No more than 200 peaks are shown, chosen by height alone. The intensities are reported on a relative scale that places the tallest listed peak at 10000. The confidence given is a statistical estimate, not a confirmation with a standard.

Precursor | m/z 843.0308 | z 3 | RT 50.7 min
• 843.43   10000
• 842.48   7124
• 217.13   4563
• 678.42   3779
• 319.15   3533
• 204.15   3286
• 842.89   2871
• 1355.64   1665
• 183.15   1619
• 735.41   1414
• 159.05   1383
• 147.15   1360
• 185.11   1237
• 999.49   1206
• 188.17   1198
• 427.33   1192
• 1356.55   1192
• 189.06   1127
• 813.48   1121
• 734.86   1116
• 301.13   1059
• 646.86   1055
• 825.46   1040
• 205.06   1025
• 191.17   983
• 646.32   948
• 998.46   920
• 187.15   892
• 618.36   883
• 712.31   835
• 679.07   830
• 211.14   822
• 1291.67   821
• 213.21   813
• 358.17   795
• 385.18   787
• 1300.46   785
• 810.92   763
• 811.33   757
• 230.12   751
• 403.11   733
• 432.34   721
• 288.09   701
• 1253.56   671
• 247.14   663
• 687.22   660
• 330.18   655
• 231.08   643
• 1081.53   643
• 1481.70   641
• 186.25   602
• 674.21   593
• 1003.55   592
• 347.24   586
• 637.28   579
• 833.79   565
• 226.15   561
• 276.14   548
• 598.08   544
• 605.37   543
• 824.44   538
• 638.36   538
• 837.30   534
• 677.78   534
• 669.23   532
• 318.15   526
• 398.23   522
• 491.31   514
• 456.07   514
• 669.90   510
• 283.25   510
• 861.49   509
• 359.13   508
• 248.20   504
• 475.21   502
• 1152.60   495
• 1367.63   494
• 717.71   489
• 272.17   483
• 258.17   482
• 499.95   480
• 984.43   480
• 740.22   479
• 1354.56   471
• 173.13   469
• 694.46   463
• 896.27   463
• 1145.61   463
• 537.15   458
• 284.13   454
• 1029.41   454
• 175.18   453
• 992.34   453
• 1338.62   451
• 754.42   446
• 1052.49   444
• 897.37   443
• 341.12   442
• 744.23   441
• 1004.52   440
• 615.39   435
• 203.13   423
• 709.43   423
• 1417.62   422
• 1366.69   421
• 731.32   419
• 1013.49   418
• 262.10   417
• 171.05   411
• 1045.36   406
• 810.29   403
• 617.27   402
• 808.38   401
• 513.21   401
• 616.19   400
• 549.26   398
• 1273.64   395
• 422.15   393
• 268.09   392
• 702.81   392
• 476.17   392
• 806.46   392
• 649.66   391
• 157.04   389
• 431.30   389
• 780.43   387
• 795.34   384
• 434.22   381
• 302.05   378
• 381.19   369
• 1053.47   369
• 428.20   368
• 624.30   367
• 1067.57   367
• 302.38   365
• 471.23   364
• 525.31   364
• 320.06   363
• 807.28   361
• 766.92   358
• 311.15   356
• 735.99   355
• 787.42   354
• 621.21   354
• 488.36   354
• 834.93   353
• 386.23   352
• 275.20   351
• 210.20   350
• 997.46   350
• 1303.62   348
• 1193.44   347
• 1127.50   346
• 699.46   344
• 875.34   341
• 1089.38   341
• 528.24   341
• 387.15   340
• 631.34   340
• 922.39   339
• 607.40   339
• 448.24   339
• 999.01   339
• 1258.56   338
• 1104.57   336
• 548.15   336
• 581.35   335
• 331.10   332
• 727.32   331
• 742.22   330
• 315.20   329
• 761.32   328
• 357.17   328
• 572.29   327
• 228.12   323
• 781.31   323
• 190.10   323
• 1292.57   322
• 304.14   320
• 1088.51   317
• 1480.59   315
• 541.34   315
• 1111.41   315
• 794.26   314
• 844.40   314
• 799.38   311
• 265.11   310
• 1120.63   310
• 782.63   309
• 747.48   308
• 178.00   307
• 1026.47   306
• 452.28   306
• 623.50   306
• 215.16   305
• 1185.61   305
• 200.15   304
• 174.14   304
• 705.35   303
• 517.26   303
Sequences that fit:
- GSGSGSGGGGYSSGGGSRGGSGGGYGSGGGSR picked at isotope +3, 0.30
- something else, 0.70
Precursor neutral mass: 2526.071 Da (M+3 peak)
Ions assigned: 175.18: y1+, 217.13: y5++ or b6++, 262.10: y2+, 319.15: y3+, 678.42: y16++, 735.41: b19++ or y18++, 740.22: y8+, 824.44: b11+, 998.46: y12+ or b13+, 1355.64: y16+, 1356.55: y16+ iso1

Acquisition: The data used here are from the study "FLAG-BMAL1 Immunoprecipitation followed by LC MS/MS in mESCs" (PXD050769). Sample from Mus musculus. Sample details: strain: JM8 embryonic stem cells; material: nuclear extract; treatment: anti-FLAG immunoprecipitation; extract: anti-FLAG pull-down, on-bead tryptic digest. Digest: trypsin. These are HCD spectra acquired on LTQ Orbitrap. Fragments were measured at unit resolution, so match them within 0.5 m/z.